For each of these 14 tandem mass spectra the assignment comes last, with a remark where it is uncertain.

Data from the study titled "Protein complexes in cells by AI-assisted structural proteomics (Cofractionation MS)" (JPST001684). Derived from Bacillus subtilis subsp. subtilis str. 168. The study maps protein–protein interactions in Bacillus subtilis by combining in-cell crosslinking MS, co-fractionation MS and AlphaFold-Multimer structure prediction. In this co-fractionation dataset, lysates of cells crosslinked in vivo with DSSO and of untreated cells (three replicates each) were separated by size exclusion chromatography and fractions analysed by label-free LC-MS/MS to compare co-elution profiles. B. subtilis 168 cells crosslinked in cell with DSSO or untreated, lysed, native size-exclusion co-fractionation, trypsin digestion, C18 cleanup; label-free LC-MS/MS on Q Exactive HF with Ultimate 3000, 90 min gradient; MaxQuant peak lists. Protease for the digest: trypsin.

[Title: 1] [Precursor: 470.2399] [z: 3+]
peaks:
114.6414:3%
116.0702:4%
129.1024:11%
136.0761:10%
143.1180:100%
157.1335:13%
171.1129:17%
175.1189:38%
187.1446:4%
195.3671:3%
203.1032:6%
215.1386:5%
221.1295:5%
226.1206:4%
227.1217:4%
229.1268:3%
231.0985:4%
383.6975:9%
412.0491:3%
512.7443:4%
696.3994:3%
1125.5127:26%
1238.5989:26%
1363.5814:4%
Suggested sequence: GLITEEERYE(+14.02)R [30%] / GLITEEE(+14.02)RYER [30%] / GLITEEER(+14.02)YER [25%] / other [15%]
The fragments leave the site open.
Taxon: Bacillus subtilis
Ions assigned (top candidate): [(175.12, "y1"), (383.70, "y5^2"), (512.74, "y7^2"), (1125.51, "y8"), (1238.60, "y9"), (171.11, "b2"), (143.12, "a2"), (187.14, "internal IT-CO"), (203.10, "internal TE-CO"), (215.14, "internal IT"), (231.10, "internal TE"), (136.08, "imm(Y)")]

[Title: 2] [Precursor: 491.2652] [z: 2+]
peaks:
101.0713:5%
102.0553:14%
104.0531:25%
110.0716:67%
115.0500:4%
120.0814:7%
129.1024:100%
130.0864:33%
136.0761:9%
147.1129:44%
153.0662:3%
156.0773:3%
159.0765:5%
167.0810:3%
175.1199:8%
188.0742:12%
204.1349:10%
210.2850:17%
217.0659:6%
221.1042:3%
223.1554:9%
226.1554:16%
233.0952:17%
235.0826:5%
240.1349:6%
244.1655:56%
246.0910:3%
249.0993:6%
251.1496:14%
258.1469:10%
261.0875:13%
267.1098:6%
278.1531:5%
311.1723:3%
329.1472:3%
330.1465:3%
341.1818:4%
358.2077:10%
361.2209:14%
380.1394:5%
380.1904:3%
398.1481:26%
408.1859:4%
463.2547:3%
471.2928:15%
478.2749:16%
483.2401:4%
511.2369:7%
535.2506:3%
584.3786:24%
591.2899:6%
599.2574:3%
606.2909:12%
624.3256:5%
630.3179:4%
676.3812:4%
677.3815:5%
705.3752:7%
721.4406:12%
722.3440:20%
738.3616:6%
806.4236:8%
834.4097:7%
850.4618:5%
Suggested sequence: MEHLLNPK [99%]
PTMs: none; Calculated mass: 980.5113 Da; Precursor error: +4.6 ppm; Share of listed intensity explained: 72%; Taxon: Bacillus subtilis
Ions assigned: [(147.11, "y1"), (244.17, "y2"), (358.21, "y3"), (471.29, "y4"), (584.38, "y5"), (721.44, "y6"), (361.22, "y6^2"), (850.46, "y7"), (261.09, "b2"), (398.15, "b3"), (511.24, "b4"), (624.33, "b5"), (738.36, "b6"), (129.10, "y1-H2O"), (130.09, "y1-NH3"), (226.16, "y2-H2O"), (341.18, "y3-NH3"), (380.14, "b3-H2O"), (233.10, "a2"), (483.24, "a4"), (223.16, "internal HL-CO"), (249.10, "internal EH-H2O"), (251.15, "internal HL"), (267.11, "internal EH"), (380.19, "internal EHL"), (478.27, "internal HLLN"), (102.06, "imm(E)"), (104.05, "imm(M)"), (110.07, "imm(H)")]

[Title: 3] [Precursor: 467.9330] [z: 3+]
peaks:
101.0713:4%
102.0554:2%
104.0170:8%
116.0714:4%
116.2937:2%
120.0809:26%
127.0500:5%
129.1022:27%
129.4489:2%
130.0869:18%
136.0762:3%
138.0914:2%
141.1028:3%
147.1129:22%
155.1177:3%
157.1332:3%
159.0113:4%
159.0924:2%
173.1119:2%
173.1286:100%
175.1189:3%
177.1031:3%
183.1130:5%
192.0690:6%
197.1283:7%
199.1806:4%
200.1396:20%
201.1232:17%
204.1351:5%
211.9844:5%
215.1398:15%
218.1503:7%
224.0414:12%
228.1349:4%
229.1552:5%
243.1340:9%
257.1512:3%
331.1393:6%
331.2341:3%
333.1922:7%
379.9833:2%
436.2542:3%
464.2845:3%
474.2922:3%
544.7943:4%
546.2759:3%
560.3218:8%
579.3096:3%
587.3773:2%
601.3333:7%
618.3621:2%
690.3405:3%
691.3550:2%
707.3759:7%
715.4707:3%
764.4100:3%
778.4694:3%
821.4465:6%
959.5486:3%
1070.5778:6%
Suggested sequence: SLLEEDKIE(+14.02)LAK [90%]
PTMs: methylation on E9; Calculated mass: 1400.7763 Da; Precursor error: +0.6 ppm; Share of listed intensity explained: 60%; Taxon: Bacillus subtilis
Ions assigned: [(147.11, "y1"), (218.15, "y2"), (331.23, "y3"), (474.29, "y4"), (587.38, "y5"), (715.47, "y6"), (959.55, "y8"), (544.79, "y9^2"), (601.33, "y10^2"), (201.12, "b2"), (129.10, "y1-H2O"), (130.09, "y1-NH3"), (200.14, "y2-H2O"), (1070.58, "y9-H2O"), (183.11, "b2-H2O"), (173.13, "a2"), (215.14, "internal LE-CO"), (229.16, "internal IE(+14.02)-CO"), (243.13, "internal LE"), (257.15, "internal IE(+14.02)"), (102.06, "imm(E)")]

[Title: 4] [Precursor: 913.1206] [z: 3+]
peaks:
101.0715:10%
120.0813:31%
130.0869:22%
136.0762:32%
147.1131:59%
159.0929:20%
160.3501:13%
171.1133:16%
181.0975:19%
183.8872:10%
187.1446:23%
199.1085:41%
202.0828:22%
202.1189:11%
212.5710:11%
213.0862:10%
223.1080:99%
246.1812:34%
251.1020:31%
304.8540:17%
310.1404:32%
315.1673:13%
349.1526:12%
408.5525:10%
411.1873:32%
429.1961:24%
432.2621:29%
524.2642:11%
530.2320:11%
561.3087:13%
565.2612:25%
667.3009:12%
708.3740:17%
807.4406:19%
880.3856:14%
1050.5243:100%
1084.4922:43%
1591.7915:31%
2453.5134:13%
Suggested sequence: SYSNIFM(+15.99)TLAPTETINEVFEWVK as its M+2 isotope [90%]
PTMs: oxidation on M7; Calculated mass: 2734.3200 Da; Share of listed intensity explained: 73%; Taxon: Bacillus subtilis
Ions assigned: [(147.11, "y1"), (246.18, "y2"), (432.26, "y3"), (561.31, "y4"), (708.37, "y5"), (807.44, "y6"), (1050.52, "y8"), (1591.79, "y13"), (251.10, "b2"), (565.26, "b5"), (130.09, "y1-NH3"), (223.11, "a2"), (310.14, "a3"), (171.11, "internal PT-CO"), (181.10, "internal PT-H2O"), (199.11, "internal PT"), (202.08, "internal SN"), (315.17, "internal SNI"), (429.20, "internal PTET"), (120.08, "imm(F)"), (136.08, "imm(Y)"), (159.09, "imm(W)")]

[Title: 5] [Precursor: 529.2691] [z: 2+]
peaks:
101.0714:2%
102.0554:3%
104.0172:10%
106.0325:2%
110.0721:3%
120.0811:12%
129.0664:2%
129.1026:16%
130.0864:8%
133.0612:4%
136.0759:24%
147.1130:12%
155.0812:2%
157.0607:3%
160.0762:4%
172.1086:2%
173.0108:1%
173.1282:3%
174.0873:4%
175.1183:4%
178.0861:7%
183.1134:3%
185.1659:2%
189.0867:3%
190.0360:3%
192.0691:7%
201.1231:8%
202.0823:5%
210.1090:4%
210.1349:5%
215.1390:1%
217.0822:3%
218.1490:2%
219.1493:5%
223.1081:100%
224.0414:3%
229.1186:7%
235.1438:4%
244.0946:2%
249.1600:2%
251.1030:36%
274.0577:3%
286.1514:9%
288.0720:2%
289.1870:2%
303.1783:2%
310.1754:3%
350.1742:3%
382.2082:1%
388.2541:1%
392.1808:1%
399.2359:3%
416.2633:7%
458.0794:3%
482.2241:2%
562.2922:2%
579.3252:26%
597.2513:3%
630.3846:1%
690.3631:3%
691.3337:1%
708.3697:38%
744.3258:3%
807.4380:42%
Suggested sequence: SYVEYLNR(+14.02) [85%] / other [15%]
PTMs: methylation on R8; Calculated mass: 1056.5240 Da; Precursor error: -0.3 ppm; Share of listed intensity explained: 64%; Taxon: Bacillus subtilis
Ions assigned: [(303.18, "y2"), (416.26, "y3"), (579.33, "y4"), (708.37, "y5"), (807.44, "y6"), (251.10, "b2"), (350.17, "b3"), (172.11, "y1-NH3"), (286.15, "y2-NH3"), (399.24, "y3-NH3"), (690.36, "y5-H2O"), (223.11, "a2"), (201.12, "internal VE-CO"), (229.12, "internal VE"), (392.18, "internal YVE"), (102.06, "imm(E)"), (136.08, "imm(Y)")]

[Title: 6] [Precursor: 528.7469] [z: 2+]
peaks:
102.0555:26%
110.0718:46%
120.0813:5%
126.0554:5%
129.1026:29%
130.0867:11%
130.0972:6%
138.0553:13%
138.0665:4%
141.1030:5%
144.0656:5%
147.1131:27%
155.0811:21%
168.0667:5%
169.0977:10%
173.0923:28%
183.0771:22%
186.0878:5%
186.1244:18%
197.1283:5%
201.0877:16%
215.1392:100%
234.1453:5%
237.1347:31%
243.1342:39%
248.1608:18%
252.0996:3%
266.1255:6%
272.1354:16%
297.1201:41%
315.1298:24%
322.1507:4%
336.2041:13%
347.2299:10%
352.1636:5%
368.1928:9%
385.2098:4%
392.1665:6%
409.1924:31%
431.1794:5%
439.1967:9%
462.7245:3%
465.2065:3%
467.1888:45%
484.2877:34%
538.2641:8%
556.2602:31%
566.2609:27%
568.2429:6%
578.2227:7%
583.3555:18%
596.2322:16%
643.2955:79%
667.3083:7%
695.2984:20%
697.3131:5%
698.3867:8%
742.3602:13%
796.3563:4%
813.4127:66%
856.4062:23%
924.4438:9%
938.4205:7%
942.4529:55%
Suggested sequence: EANVSFHD(-18.01)R [90%]
PTMs: dehydration on D8; Calculated mass: 1055.4785 Da; Precursor error: +0.7 ppm; Share of listed intensity explained: 35%; Taxon: Bacillus subtilis
Ions assigned: [(272.14, "y2"), (409.19, "y3"), (556.26, "y4"), (643.30, "y5"), (322.15, "y5^2"), (742.36, "y6"), (856.41, "y7"), (201.09, "b2"), (315.13, "b3"), (392.17, "y3-NH3"), (183.08, "b2-H2O"), (297.12, "b3-H2O"), (102.06, "a1"), (173.09, "a2"), (110.07, "imm(H)"), (120.08, "imm(F)")]

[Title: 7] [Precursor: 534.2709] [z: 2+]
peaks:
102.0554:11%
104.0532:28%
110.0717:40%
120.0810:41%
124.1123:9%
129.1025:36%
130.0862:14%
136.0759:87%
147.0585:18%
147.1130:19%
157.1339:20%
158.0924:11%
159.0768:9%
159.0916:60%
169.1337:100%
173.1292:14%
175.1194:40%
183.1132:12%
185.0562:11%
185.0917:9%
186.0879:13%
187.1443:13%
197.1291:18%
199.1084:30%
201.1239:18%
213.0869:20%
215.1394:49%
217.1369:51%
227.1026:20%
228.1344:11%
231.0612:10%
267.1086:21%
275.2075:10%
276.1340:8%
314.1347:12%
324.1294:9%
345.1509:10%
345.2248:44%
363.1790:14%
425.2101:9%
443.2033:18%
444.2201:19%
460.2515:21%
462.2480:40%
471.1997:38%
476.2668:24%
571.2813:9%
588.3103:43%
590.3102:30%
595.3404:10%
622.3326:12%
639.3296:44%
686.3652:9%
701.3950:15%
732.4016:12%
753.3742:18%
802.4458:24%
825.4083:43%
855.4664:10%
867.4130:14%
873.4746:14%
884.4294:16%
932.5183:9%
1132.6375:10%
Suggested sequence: no reliable match

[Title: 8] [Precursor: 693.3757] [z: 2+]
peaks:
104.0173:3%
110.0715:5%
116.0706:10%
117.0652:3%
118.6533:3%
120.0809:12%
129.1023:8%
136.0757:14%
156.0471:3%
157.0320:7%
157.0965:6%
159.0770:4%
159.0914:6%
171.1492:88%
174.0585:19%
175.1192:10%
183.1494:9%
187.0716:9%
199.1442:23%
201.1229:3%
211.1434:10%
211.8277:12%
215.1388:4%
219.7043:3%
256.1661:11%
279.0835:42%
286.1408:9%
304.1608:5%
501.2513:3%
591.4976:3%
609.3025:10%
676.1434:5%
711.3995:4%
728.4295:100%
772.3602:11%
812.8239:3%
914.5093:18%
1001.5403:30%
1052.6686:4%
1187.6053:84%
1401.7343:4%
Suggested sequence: unidentified

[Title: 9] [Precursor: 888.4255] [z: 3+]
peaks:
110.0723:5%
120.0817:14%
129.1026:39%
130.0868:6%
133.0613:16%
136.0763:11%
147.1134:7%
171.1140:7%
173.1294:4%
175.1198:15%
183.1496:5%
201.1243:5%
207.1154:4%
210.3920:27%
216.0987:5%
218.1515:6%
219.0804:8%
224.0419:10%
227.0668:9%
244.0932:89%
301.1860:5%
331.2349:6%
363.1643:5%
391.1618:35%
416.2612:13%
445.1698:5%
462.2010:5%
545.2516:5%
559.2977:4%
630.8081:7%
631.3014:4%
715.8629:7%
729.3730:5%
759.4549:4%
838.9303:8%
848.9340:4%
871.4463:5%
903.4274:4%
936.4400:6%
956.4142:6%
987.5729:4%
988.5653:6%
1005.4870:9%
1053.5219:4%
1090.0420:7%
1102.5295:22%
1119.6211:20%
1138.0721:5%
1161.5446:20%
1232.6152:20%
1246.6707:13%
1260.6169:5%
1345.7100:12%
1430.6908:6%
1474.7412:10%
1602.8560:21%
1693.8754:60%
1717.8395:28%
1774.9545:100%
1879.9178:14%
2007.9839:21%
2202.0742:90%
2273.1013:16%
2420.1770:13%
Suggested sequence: no confident match

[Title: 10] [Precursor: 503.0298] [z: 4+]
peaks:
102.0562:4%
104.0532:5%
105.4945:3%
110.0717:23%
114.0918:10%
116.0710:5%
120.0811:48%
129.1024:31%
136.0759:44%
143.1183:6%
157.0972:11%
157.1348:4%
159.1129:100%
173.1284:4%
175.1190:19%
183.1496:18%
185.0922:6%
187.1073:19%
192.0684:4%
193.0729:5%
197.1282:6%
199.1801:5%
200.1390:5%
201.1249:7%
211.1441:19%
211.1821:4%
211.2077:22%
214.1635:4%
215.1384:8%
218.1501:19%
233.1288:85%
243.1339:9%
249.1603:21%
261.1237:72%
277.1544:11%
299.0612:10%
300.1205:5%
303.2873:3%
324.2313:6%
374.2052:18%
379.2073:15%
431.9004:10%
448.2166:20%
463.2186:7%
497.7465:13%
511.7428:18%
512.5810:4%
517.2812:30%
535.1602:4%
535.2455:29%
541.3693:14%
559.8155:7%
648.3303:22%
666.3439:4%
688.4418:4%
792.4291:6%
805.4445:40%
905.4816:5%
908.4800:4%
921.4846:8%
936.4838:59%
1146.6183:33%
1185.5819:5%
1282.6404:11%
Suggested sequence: RQVHLGNMPLLVLSSGER as its M+3 isotope [99%]
PTMs: none; Calculated mass: 2005.0891 Da; Share of listed intensity explained: 26%; Taxon: Bacillus subtilis
Ions assigned: [(175.12, "y1"), (448.22, "y4"), (535.25, "y5"), (648.33, "y6"), (374.21, "y7^2"), (805.44, "b7"), (936.48, "b8"), (1146.62, "b10"), (324.23, "internal PLL"), (102.06, "imm(E)"), (104.05, "imm(M)"), (110.07, "imm(H)")]

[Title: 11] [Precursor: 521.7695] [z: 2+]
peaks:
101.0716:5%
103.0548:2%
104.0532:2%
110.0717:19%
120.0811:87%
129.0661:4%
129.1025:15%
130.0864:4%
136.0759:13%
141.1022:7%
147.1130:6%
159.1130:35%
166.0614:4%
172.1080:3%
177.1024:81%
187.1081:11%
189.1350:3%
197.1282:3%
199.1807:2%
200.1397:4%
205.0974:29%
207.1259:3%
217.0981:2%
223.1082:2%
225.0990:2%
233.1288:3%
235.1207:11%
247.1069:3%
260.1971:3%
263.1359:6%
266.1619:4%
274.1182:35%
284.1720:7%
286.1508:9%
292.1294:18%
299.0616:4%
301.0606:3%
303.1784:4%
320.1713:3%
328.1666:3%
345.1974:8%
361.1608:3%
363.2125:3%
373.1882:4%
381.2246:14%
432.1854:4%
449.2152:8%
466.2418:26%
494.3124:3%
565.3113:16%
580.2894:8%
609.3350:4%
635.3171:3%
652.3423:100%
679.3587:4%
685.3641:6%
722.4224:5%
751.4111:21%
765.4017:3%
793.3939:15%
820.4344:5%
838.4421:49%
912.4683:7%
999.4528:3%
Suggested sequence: GFSVSVYNR(+14.02) [90%]
PTMs: methylation on R9; Calculated mass: 1041.5243 Da; Precursor error: +0.1 ppm; Share of listed intensity explained: 71%; Taxon: Bacillus subtilis
Ions assigned: [(189.14, "y1"), (303.18, "y2"), (466.24, "y3"), (565.31, "y4"), (652.34, "y5"), (751.41, "y6"), (838.44, "y7"), (205.10, "b2"), (292.13, "b3"), (172.11, "y1-NH3"), (286.15, "y2-NH3"), (449.22, "y3-NH3"), (635.32, "y5-NH3"), (820.43, "y7-H2O"), (274.12, "b3-H2O"), (373.19, "b4-H2O"), (177.10, "a2"), (159.11, "internal SV-CO"), (187.11, "internal SV"), (120.08, "imm(F)"), (136.08, "imm(Y)")]

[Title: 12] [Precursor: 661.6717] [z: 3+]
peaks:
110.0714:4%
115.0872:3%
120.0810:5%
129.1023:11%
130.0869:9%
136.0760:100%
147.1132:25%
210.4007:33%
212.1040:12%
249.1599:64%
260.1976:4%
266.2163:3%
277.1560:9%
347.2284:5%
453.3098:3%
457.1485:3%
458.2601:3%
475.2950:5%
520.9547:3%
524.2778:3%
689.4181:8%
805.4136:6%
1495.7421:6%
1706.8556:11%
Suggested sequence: LYPNGGVVEDEVTLQSIK + a sodium ion in place of a proton (+21.982 Da) (site open) [40%] / other [60%]
Ions assigned: [(147.11, "y1"), (260.20, "y2"), (347.23, "y3"), (475.30, "y4"), (689.42, "y6"), (1495.74, "y14"), (805.41, "y15^2"), (1706.86, "y16"), (277.16, "b2"), (129.10, "y1-H2O"), (130.09, "y1-NH3"), (458.26, "y4-NH3"), (249.16, "a2"), (212.10, "internal PN"), (136.08, "imm(Y)")]

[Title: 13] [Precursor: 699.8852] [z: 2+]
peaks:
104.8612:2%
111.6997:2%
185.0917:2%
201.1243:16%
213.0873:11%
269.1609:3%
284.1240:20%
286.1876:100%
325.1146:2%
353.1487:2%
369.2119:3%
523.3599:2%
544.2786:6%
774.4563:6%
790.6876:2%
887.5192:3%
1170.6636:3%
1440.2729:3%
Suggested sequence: DLPDALFIIDPR(+14.02) [40%] / other [60%]
Ions assigned: [(286.19, "y2"), (774.46, "y6"), (887.52, "y7"), (1170.66, "y10"), (269.16, "y2-NH3"), (201.12, "a2"), (185.09, "internal PD-CO"), (213.09, "internal PD"), (284.12, "internal PDA"), (544.28, "internal PDALF")]

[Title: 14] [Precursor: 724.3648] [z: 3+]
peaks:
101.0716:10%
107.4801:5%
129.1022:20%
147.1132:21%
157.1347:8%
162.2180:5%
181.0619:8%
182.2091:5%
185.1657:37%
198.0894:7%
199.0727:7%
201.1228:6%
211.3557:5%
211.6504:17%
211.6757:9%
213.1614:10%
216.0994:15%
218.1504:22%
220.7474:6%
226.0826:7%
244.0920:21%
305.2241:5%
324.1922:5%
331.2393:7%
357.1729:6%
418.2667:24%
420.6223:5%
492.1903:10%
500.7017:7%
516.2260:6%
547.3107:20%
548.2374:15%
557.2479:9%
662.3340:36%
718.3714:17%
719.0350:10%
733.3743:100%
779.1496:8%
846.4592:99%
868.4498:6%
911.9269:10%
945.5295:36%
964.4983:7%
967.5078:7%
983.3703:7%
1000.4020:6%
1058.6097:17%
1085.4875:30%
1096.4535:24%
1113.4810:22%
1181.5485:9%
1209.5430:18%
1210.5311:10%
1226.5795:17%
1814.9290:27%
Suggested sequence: QDLSQFGDSLLVIADESLAK + a sodium ion in place of a proton (+21.982 Da) (site open) [90%]
Taxon: Bacillus subtilis
Ions assigned: [(147.11, "y1"), (218.15, "y2"), (331.24, "y3"), (418.27, "y4"), (547.31, "y5"), (662.33, "y6"), (733.37, "y7"), (846.46, "y8"), (945.53, "y9"), (1058.61, "y10"), (1814.93, "y17"), (964.50, "y18^2"), (244.09, "b2"), (357.17, "b3"), (1000.40, "b9"), (1113.48, "b10"), (1226.58, "b11"), (129.10, "y1-H2O"), (201.12, "y2-NH3"), (226.08, "b2-H2O"), (983.37, "b9-NH3"), (1096.45, "b10-NH3"), (1209.54, "b11-NH3"), (101.07, "a1"), (216.10, "a2"), (1085.49, "a10"), (718.37, "parent-H2O^3"), (185.17, "internal LV-CO"), (213.16, "internal LV")]